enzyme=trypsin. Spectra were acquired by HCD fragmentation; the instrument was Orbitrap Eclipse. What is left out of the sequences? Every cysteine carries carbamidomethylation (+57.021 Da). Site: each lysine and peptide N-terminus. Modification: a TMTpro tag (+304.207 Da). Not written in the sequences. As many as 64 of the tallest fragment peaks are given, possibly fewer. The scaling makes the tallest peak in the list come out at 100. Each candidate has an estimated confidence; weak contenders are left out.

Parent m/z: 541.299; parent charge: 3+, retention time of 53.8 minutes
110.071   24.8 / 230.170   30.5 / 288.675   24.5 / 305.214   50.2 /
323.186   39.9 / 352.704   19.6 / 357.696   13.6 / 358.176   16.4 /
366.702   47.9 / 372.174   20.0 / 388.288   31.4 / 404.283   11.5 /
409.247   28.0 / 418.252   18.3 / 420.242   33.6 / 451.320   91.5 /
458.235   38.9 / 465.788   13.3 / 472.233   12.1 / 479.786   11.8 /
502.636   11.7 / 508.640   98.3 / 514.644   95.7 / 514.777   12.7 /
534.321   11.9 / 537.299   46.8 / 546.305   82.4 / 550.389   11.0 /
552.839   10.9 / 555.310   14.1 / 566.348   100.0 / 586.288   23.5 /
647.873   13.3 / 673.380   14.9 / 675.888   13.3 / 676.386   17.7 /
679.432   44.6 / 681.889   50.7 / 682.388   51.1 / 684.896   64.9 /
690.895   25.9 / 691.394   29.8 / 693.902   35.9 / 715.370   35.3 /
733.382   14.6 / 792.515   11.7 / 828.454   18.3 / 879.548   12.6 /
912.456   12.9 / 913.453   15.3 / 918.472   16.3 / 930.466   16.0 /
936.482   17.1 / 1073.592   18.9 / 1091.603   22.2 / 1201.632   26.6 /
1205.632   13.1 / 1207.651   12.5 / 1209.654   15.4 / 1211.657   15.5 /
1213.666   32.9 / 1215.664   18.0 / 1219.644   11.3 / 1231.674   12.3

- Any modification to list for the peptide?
  Yep: phosphorylation on S3.

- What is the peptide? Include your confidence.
  DRS[Phospho]SLIDK 0.99

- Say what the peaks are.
  288.675 [b2++], 305.214 [whole tag], 323.186 [b3-H3PO4++], 366.702 [b4-H3PO4++], 372.174 [b3++], 420.242 [b1], 451.320 [y1], 472.233 [b5++], 479.786 [b6-H3PO4++], 508.640 [prec-H3PO4+++], 514.777 [y6-H2O++], 537.299 [b7-H3PO4++], 552.839 [y7-H3PO4++], 566.348 [y2], 586.288 [b7++], 679.432 [y3], 792.515 [y4], 879.548 [y5], 1073.592 [b7-H3PO4]

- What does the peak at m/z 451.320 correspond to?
  m/z: 451.320 | Ion: y1 | Description: the last residue (K), charge 1+

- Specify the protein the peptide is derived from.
  Uncharacterized protein (PF3D7_0308300, O77324), residues 45 to 52.

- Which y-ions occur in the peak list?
  y1, y2, y3, y4 and y5.